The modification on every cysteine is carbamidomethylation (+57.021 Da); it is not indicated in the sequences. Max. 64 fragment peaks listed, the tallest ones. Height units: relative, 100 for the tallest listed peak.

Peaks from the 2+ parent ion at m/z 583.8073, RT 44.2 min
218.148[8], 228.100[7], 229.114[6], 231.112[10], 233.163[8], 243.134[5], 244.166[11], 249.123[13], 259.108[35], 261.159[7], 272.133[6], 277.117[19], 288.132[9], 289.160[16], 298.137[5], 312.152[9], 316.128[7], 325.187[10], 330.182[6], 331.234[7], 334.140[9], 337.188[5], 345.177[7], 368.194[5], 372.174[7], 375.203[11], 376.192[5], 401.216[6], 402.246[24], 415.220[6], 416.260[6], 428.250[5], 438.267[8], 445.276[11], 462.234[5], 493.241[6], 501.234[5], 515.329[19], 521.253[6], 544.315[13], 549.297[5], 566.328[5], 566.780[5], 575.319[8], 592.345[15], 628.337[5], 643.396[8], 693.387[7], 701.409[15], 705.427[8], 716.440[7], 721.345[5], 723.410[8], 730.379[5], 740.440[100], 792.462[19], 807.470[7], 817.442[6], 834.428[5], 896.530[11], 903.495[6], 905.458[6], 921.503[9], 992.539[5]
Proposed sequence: SSAESLFNLAK
Chance of being right: 99%
Next best: nothing close
Molecular formula: C51H83N13O18; Error: +1.8 ppm; Share of listed intensity explained: 17%; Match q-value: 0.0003; Neutral mass: 1165.600 Da
Marked peaks: y2 (218.148), y3 (331.234), y4 (445.276), y5 (592.345), y6 (705.427), y7 (792.462), y8 (921.503), y9 (992.539), y4-NH3 (428.250), y5-NH3 (575.319), y8-H2O (903.495), b3-H2O (228.100)

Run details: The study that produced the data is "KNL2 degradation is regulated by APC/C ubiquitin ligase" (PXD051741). Source species: Arabidopsis thaliana. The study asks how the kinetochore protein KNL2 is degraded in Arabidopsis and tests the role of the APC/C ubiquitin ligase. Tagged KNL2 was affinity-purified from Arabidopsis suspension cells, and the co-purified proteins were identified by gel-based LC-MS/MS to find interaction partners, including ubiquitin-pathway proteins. Protease used: trypsin. Mass spectrometer: maXis.